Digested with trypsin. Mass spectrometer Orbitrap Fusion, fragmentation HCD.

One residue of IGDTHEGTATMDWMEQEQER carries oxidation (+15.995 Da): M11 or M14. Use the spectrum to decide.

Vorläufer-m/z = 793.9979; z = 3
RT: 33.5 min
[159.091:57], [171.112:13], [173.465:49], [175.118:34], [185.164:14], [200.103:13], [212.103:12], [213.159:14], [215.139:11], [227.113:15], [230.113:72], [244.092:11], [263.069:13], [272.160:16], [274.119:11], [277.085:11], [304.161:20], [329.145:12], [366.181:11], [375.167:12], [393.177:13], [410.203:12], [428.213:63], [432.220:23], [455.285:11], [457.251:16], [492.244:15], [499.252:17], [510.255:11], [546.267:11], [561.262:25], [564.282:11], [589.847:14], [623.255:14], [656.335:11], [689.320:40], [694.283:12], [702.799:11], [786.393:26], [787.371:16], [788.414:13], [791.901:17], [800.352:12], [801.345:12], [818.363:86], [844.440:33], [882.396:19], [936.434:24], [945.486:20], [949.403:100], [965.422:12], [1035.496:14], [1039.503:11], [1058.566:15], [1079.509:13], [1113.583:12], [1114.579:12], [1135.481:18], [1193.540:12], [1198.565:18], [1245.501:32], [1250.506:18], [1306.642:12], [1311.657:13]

The modified site is M11, giving IGDTHEGTATM[Oxidation]DWMEQEQER. There is a fit between y7 at 949.403, b12 at 1245.501 and y9 at 1250.506 and M11, and none between y7 at 949.403, b12 at 1245.501 and y9 at 1250.506 and M14.

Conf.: near certain, 99%
Peaks accounted for: 175.118 (y1), 304.161 (y2), 432.220 (y3), 561.262 (y4), 689.320 (y5), 818.363 (y6), 949.403 (y7), 1135.481 (y8), 1250.506 (y9), 171.112 (b2), 882.396 (b9), 1245.501 (b12), 623.255 (b12^2+), 800.352 (y6-H2O), 965.422 (b10-H2O), 212.103 (GTA-H2O internal), 230.113 (GTA internal), 159.091 (Imm-W)